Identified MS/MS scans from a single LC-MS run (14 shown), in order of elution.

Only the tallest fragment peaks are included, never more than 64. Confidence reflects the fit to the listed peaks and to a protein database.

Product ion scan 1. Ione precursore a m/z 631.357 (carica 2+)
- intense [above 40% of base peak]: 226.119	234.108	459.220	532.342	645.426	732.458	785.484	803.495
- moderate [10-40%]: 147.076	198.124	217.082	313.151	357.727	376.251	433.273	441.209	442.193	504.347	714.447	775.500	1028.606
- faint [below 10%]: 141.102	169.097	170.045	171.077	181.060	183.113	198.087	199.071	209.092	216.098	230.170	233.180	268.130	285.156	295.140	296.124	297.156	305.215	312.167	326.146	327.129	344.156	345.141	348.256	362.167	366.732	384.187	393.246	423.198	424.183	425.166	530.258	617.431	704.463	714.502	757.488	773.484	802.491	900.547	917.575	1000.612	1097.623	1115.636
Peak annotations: {"141.102": "AP-CO internal", "147.076": "y1", "169.097": "AP internal", "198.124": "PQ-CO internal", "216.098": "y2-H2O", "217.082": "y2-NH3", "226.119": "PQ internal", "234.108": "y2", "295.140": "PQS-H2O internal", "297.156": "APQ internal", "305.215": "cleaved tag", "313.151": "PQS internal", "344.156": "y3-H2O", "345.141": "y3-NH3", "348.256": "a1", "362.167": "y3", "376.251": "b1", "384.187": "SAPQ internal", "433.273": "b2", "441.209": "y4-H2O", "442.193": "y4-NH3", "459.220": "y4", "504.347": "a3", "530.258": "y5", "532.342": "b3", "617.431": "a4", "645.426": "b4", "704.463": "a5", "714.447": "b5-H2O", "732.458": "b5", "775.500": "a6", "785.484": "b6-H2O", "803.495": "b6", "900.547": "b7", "1000.612": "a8", "1028.606": "b8", "1097.623": "b9-H2O", "1115.636": "b9"}
ID: (tmtpro)-AGVISAPQSQ
How sure: 99%
PTMs: a TMTpro tag on the N-terminus; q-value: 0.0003; Source protein: Synaptojanin-1 (Synj1, Q8CHC4); Residues the ladder does not order: none

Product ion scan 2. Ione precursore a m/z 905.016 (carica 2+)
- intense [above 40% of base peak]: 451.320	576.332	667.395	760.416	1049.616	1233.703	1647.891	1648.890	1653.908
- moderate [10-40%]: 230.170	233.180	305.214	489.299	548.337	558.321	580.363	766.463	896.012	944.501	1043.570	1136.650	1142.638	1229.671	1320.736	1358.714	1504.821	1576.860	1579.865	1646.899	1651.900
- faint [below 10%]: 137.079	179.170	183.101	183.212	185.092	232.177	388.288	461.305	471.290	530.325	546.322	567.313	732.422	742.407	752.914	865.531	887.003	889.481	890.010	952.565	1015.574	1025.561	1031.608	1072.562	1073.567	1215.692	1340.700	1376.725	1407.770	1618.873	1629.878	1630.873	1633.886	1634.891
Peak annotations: {"185.092": "SP internal", "305.214": "cleaved tag", "451.320": "y1", "461.305": "a2", "471.290": "b2-H2O", "489.299": "b2", "548.337": "a3", "558.321": "b3-H2O", "567.313": "PSPSVV internal", "576.332": "b3", "580.363": "y2", "667.395": "y3", "732.422": "a5", "742.407": "b5-H2O", "760.416": "b5", "766.463": "y4", "865.531": "y5", "896.012": "precursor-H2O++", "944.501": "b7", "952.565": "y6", "1015.574": "a8", "1025.561": "b8-H2O", "1031.608": "y7-H2O", "1043.570": "b8", "1049.616": "y7", "1136.650": "y8", "1142.638": "b9", "1215.692": "y9-H2O", "1229.671": "b10", "1233.703": "y9", "1320.736": "y10", "1340.700": "b11-H2O", "1358.714": "b11", "1407.770": "y11"}
ID: (tmtpro)-PSSPSPSVVSEK(tmtpro)
How sure: 99%
PTMs: a TMTpro tag on the N-terminus and a TMTpro tag on K12; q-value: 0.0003; Source protein: Calcium-dependent secretion activator 1 (Cadps, Q80TJ1); Residues the ladder does not order: none

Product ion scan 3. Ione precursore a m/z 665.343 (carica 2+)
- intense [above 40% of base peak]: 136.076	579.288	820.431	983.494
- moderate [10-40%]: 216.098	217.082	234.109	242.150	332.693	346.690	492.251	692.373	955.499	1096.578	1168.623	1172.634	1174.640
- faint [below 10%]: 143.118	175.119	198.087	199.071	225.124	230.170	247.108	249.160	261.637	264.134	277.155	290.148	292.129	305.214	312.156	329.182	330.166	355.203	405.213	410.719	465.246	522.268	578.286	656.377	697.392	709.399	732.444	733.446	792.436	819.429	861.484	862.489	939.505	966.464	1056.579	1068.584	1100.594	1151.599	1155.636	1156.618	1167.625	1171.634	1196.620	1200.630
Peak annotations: {"136.076": "Y immonium", "216.098": "y2-H2O", "217.082": "y2-NH3", "234.109": "y2", "242.150": "IQ internal", "249.160": "YL-CO internal", "264.134": "QY-CO internal", "277.155": "YL internal", "292.129": "QY internal", "305.214": "cleaved tag", "329.182": "y3-H2O", "330.166": "y3-NH3", "405.213": "IQY internal", "465.246": "b1", "522.268": "b2", "579.288": "b3", "692.373": "b4", "792.436": "a5", "820.431": "b5", "955.499": "a6", "966.464": "b6-NH3", "983.494": "b6", "1068.584": "a7", "1096.578": "b7"}
ID: (tmtpro)-C(cam)GGIQYLQS
How sure: 99%
PTMs: a TMTpro tag on the N-terminus and carbamidomethylation on C1; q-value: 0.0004; Source protein: Unconventional myosin-VI (Myo6, Q64331); Residues the ladder does not order: Q8-S9

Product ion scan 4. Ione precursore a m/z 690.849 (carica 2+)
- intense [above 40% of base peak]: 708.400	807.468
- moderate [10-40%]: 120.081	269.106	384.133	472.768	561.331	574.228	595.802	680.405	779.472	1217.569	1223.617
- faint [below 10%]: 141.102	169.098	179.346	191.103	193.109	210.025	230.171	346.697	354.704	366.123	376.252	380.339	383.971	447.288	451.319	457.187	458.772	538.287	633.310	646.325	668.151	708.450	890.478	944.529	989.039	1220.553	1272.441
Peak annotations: {"120.081": "F immonium", "191.103": "y2", "269.106": "HM internal", "376.252": "b1", "384.133": "HMD internal", "447.288": "b2", "472.768": "b6++", "538.287": "b7++", "561.331": "b3", "574.228": "y5", "595.802": "b8++", "646.325": "b9++", "680.405": "a4", "708.400": "b4", "779.472": "a5", "807.468": "b5", "944.529": "b6"}
ID: (tmtpro)-AANFVHMDTA
How sure: 99%
PTMs: a TMTpro tag on the N-terminus; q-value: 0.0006; Source protein: Calcium/calmodulin-dependent protein kinase type IV (Camk4, P08414); Residues the ladder does not order: none

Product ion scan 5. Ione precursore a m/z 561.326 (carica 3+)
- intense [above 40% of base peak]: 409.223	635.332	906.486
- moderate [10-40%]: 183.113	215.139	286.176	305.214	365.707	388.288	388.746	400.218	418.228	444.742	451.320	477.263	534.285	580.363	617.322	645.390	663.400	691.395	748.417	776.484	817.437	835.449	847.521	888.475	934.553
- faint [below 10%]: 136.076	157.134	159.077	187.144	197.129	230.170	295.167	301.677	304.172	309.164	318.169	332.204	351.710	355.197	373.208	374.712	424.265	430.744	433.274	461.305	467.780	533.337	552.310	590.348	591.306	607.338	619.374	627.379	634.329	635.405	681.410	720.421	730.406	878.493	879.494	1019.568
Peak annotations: {"159.077": "GT internal", "187.144": "TI-CO internal", "197.129": "IT(-h2o) internal", "215.139": "TI internal", "305.214": "cleaved tag", "332.204": "y3++", "355.197": "SAIT(-h2o) internal", "373.208": "TISA internal", "388.746": "y4++", "424.265": "y5++", "451.320": "y1", "467.780": "y6++", "477.263": "b2", "534.285": "b3", "580.363": "y2", "607.338": "a4", "617.322": "b4-H2O", "635.332": "b4", "645.390": "y3-H2O", "663.400": "y3", "720.421": "a5", "730.406": "b5-H2O", "748.417": "b5", "776.484": "y4", "817.437": "b6-H2O", "835.449": "b6", "847.521": "y5", "878.493": "a7", "879.494": "a7 M+1", "888.475": "b7-H2O", "906.486": "b7", "934.553": "y6", "1019.568": "b8"}
ID: (tmtpro)-GDGTISAIT(-h2o)EK(tmtpro)
How sure: 90%
PTMs: a TMTpro tag on the N-terminus, dehydration on T9 and a TMTpro tag on K11; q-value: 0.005; Source protein: Sodium- and chloride-dependent GABA transporter 3 (Slc6a11, P31650); Residues the ladder does not order: G1-D2

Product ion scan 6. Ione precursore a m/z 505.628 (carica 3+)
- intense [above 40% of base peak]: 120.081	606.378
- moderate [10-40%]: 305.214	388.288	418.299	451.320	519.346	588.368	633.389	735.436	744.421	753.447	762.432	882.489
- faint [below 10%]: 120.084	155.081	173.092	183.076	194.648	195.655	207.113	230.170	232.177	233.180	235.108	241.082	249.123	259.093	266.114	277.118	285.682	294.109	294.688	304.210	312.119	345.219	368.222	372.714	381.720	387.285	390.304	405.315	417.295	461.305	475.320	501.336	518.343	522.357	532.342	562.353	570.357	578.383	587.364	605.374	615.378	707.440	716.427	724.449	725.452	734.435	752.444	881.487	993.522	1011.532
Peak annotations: {"120.081": "F immonium", "155.081": "E(-h2o)A-CO internal", "183.076": "E(-h2o)A internal", "207.113": "SF-CO internal", "235.108": "SF internal", "241.082": "EE(-h2o) internal", "249.123": "FE-CO internal", "277.118": "FE internal", "294.109": "EE(-h2o)A-H2O internal", "305.214": "cleaved tag", "312.119": "EE(-h2o)A internal", "372.714": "y4-H2O++", "381.720": "y4++", "390.304": "a1", "418.299": "b1", "451.320": "y1", "501.336": "b2-H2O", "519.346": "b2", "522.357": "y2", "578.383": "a3", "588.368": "b3-H2O", "606.378": "b3", "615.378": "y3-H2O", "633.389": "y3", "725.452": "a4", "735.436": "b4-H2O", "744.421": "y4-H2O", "753.447": "b4", "762.432": "y4", "882.489": "b5", "993.522": "b6"}
ID: (tmtpro)-ITSFEE(-h2o)AK(tmtpro)
How sure: 90%
PTMs: a TMTpro tag on the N-terminus, dehydration on E6 and a TMTpro tag on K8; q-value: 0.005; Source protein: Protein phosphatase 3 catalytic subunit alpha (Ppp3ca, P63328); Residues the ladder does not order: none

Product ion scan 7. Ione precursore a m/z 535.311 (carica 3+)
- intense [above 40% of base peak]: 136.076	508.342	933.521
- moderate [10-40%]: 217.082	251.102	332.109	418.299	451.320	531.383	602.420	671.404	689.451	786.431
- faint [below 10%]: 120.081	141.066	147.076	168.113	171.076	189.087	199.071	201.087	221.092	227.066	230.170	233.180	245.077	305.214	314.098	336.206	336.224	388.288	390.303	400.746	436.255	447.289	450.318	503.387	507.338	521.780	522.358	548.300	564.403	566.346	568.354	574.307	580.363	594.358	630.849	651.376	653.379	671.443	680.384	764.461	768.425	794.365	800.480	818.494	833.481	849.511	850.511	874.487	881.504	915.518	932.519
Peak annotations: {"136.076": "Y immonium", "189.087": "SE-CO internal", "199.071": "SE-H2O internal", "217.082": "SE internal", "221.092": "YG internal", "227.066": "ED-H2O internal", "245.077": "ED internal", "305.214": "cleaved tag", "314.098": "SED-H2O internal", "332.109": "SED internal", "336.206": "y3++", "390.303": "a1", "418.299": "b1", "451.320": "y1", "503.387": "a2", "508.342": "y2", "531.383": "b2", "602.420": "b3", "671.404": "y3", "671.443": "b4-H2O", "689.451": "b4", "768.425": "y4-H2O", "786.431": "y4", "800.480": "b5-H2O", "818.494": "b5", "915.518": "b6-H2O", "933.521": "b6"}
ID: (tmtpro)-LLASEDYGK(tmtpro)
How sure: 99%
PTMs: a TMTpro tag on the N-terminus and a TMTpro tag on K9; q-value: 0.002; Source protein: Spectrin alpha chain, non-erythrocytic 1 (Sptan1, P16546); Residues the ladder does not order: none

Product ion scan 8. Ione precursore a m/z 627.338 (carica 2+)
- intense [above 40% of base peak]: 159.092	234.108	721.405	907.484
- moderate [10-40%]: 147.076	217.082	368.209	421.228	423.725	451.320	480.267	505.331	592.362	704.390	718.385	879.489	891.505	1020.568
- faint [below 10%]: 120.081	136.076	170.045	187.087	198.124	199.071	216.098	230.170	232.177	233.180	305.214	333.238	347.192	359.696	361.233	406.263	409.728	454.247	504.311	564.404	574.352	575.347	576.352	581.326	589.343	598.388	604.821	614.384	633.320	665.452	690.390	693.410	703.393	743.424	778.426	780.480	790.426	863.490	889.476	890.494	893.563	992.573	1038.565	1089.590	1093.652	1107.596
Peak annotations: {"147.076": "y1", "159.092": "W immonium", "216.098": "y2-H2O", "217.082": "y2-NH3", "234.108": "y2", "305.214": "cleaved tag", "347.192": "y3", "406.263": "b1", "505.331": "b2", "574.352": "b3-H2O", "592.362": "b3", "693.410": "a4", "703.393": "b4-H2O", "721.405": "b4", "879.489": "a5", "889.476": "b5-H2O", "907.484": "b5", "992.573": "a6", "1020.568": "b6", "1089.590": "b7-H2O", "1107.596": "b7"}
ID: (tmtpro)-TVSEWISQ
How sure: 99%
PTMs: a TMTpro tag on the N-terminus; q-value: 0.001; Source protein: E3 ubiquitin-protein ligase HUWE1 (Huwe1, Q7TMY8); Residues the ladder does not order: none

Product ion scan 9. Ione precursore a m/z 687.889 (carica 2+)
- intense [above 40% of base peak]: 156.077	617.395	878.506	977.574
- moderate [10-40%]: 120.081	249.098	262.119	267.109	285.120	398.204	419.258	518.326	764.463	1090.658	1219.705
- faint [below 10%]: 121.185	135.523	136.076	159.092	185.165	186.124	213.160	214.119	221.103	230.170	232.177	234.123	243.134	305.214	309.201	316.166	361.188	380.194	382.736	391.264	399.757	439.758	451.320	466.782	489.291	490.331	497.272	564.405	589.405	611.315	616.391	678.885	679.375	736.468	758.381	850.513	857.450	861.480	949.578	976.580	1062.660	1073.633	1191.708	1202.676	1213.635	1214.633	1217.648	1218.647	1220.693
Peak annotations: {"120.081": "F immonium", "156.077": "y1", "185.165": "VI-CO internal", "186.124": "NV-CO internal", "213.160": "VI internal", "214.119": "NV internal", "234.123": "FN-CO internal", "243.134": "IE internal", "262.119": "FN internal", "267.109": "y2-H2O", "285.120": "y2", "305.214": "cleaved tag", "361.188": "VFN internal", "380.194": "y3-H2O", "391.264": "a1", "398.204": "y3", "419.258": "b1", "490.331": "a2", "497.272": "y4", "518.326": "b2", "589.405": "a3", "611.315": "y5", "617.395": "b3", "678.885": "precursor-H2O++", "679.375": "precursor-NH3++", "736.468": "a4", "758.381": "y6", "764.463": "b4", "850.513": "a5", "857.450": "y7", "861.480": "b5-NH3", "878.506": "b5", "949.578": "a6", "977.574": "b6", "1062.660": "a7", "1073.633": "b7-NH3", "1090.658": "b7", "1191.708": "a8", "1202.676": "b8-NH3", "1219.705": "b8"}
ID: (tmtpro)-NVVFNVIEH
How sure: 99%
PTMs: a TMTpro tag on the N-terminus; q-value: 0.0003; Source protein: Synaptosomal-associated protein 47 (Snap47, Q8R570); Residues the ladder does not order: none

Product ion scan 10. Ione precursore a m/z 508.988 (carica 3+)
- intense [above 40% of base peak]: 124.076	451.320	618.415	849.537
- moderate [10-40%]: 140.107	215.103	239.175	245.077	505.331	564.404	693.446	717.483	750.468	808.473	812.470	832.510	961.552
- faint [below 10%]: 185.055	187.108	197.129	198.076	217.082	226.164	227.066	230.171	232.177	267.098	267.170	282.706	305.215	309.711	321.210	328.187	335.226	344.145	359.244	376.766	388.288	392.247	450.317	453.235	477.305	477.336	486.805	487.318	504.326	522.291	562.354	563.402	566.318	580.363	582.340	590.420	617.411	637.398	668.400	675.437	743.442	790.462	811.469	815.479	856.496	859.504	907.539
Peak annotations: {"187.108": "VD-CO internal", "215.103": "VD internal", "217.082": "DE-CO internal", "226.164": "y1++", "227.066": "DE-H2O internal", "245.077": "DE internal", "282.706": "y2++", "305.215": "cleaved tag", "328.187": "IVD internal", "344.145": "VDE internal", "392.247": "b1", "451.320": "y1", "477.336": "a2", "487.318": "b2-H2O", "505.331": "b2", "564.404": "y2", "590.420": "a3", "618.415": "b3", "675.437": "y3-H2O", "693.446": "y3", "717.483": "b4", "790.462": "y4-H2O", "808.473": "y4", "832.510": "b5", "907.539": "y5", "961.552": "b6"}
ID: (tmtpro)-SIIVDELK(tmtpro)
How sure: 99%
PTMs: a TMTpro tag on the N-terminus and a TMTpro tag on K8; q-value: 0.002; Source protein: EPM2A-interacting protein 1 (Epm2aip1, Q8VEH5); Residues the ladder does not order: none

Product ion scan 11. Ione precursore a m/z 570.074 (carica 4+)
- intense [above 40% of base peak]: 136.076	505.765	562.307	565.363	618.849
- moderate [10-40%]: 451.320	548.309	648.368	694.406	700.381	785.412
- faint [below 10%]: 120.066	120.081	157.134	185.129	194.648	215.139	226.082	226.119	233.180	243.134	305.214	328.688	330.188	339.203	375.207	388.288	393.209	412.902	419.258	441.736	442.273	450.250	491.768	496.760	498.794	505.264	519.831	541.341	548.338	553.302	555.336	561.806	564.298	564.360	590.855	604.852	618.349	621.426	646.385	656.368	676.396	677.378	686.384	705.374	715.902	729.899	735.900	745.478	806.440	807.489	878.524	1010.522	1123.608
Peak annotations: {"136.076": "Y immonium", "157.134": "AI-CO internal", "185.129": "AI internal", "215.139": "IE-CO internal", "226.119": "PQ internal", "243.134": "IE internal", "305.214": "cleaved tag", "328.688": "b3++", "339.203": "PQL internal", "393.209": "b4++", "441.736": "b5++", "442.273": "b1", "451.320": "y1", "496.760": "b6-H2O++", "505.765": "b6++", "541.341": "b2", "548.338": "y2-NH3", "553.302": "b7-H2O++", "562.307": "b7++", "565.363": "y2", "618.849": "b8++", "656.368": "b3", "676.396": "y3-H2O", "677.378": "y3-NH3", "686.384": "PQLLYA internal", "694.406": "y3", "700.381": "b9++", "735.900": "b10++", "785.412": "b4", "807.489": "y4", "878.524": "y5", "1010.522": "b6", "1123.608": "b7"}
ID: (tmtpro)-HVDEPQLLYAIENK(tmtpro)
How sure: 99%
PTMs: a TMTpro tag on the N-terminus and a TMTpro tag on K14; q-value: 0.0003; Source protein: Ryanodine receptor 2 (Ryr2, E9Q401); Residues the ladder does not order: none

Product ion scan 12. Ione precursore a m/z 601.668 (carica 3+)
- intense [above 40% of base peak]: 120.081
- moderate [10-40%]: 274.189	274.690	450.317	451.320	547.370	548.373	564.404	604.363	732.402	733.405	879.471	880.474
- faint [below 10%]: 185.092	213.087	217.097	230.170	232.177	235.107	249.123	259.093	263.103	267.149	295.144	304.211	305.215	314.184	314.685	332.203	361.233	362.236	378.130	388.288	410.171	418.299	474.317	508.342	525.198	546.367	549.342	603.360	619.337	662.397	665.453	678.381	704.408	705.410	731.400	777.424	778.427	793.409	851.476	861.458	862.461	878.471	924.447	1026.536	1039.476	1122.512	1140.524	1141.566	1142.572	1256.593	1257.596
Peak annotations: {"305.215": "cleaved tag", "418.299": "b1", "451.320": "y1", "549.342": "b2", "564.404": "y2", "678.381": "b3", "793.409": "b4", "924.447": "b5", "1039.476": "b6", "1122.512": "b7-H2O", "1140.524": "b7"}
ID: (tmtpro)-LMEDMDTVIK(tmtpro)
How sure: 98%
PTMs: a TMTpro tag on the N-terminus and a TMTpro tag on K10; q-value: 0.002; Source protein: Calmodulin-regulated spectrin-associated protein 2 (Camsap2, Q8C1B1); Residues the ladder does not order: none

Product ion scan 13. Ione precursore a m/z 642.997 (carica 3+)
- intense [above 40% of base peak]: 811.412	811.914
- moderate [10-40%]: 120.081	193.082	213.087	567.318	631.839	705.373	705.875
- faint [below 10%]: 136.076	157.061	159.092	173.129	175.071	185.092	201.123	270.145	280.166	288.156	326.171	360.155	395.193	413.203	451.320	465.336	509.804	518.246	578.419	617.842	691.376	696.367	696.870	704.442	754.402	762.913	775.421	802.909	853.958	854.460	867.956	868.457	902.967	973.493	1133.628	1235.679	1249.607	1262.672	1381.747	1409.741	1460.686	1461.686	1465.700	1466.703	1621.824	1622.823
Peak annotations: {"120.081": "F immonium", "173.129": "LS-CO internal", "175.071": "y2-H2O", "185.092": "PD-CO internal", "193.082": "y2", "201.123": "LS internal", "213.087": "PD internal", "288.156": "y3-H2O", "326.171": "PDL internal", "360.155": "FPD internal", "413.203": "PDLS internal", "509.804": "b6++", "518.246": "y5", "567.318": "b7++", "631.839": "b8++", "696.367": "b9-H2O++", "696.870": "b9-H2O++ M+1", "704.442": "b3-NH3", "705.373": "b9++", "705.875": "b9++ M+1", "811.412": "b11++", "811.914": "b11++ M+1", "867.956": "b12++", "868.457": "b12++ M+1", "902.967": "b13-NH3++", "1133.628": "b7", "1262.672": "b8", "1381.747": "a9", "1409.741": "b9", "1621.824": "b11", "1622.823": "b11 M+1"}
ID: (tmtpro)-LRFPAEDEFPDLSS
How sure: 90%
PTMs: a TMTpro tag on the N-terminus; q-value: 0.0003; Source protein: Creatine kinase B-type (Ckb, Q04447); Residues the ladder does not order: L1-E6, P10-D11

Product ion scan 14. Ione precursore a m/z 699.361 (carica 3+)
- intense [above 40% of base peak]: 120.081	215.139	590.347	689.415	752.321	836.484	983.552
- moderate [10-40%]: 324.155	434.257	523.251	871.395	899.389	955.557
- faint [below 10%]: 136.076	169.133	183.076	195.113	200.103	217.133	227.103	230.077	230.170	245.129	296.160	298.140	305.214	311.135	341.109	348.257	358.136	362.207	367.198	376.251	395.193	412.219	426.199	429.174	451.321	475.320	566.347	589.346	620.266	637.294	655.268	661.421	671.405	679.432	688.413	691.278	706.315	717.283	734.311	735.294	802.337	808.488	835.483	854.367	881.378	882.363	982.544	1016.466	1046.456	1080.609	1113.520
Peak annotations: {"120.081": "F immonium", "195.113": "PP internal", "200.103": "AQ internal", "215.139": "y2", "217.133": "FP-CO internal", "227.103": "PE internal", "230.077": "ND internal", "245.129": "FP internal", "298.140": "PEA internal", "305.214": "cleaved tag", "324.155": "PPE internal", "348.257": "a1", "358.136": "QND internal", "362.207": "y3", "376.251": "b1", "395.193": "PPEA internal", "426.199": "PEAQ internal", "429.174": "AQND internal", "475.320": "b2", "523.251": "PPEAQ internal", "590.347": "b3", "637.294": "PPEAQN internal", "655.268": "PEAQND internal", "661.421": "a4", "671.405": "b4-H2O", "689.415": "b4", "808.488": "a5", "836.484": "b5", "955.557": "a6", "983.552": "b6", "1016.466": "y9", "1080.609": "b7", "1113.520": "y10"}
ID: (tmtpro)-AVDVFFPPEAQNDFPV
How sure: 99%
PTMs: a TMTpro tag on the N-terminus; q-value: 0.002; Residues the ladder does not order: P8-D13, P15-V16

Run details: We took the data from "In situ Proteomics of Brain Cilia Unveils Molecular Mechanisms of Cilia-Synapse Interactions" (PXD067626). The sample originates from Mus musculus. Sample conditions: extract: streptavidin-enriched biotinylated proteins; fraction: fraction 5. enzyme=trypsin. Fragmentation mode: HCD.